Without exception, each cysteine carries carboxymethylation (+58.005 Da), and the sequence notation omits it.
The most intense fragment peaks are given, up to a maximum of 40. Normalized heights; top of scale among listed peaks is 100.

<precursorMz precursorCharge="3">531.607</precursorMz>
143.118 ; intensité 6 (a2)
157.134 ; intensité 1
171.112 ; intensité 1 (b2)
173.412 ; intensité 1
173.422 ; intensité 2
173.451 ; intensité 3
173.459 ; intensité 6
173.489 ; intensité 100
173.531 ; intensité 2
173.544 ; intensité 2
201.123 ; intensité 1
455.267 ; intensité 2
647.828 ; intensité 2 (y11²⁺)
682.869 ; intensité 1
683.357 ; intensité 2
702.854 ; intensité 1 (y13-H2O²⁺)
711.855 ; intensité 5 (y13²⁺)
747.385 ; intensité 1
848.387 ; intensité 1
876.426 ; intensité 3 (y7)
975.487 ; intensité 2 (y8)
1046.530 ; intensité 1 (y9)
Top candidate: AVGAFTAVDSFDHKK (prob. 90%)
Modifications: none | Elemental formula: C72H109N19O22 | Explained intensity: 15%

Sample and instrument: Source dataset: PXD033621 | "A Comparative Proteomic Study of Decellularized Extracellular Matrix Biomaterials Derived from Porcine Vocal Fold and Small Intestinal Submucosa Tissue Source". The material is from Sus scrofa. The digest was prepared with trypsin. The spectra were recorded on Orbitrap Fusion.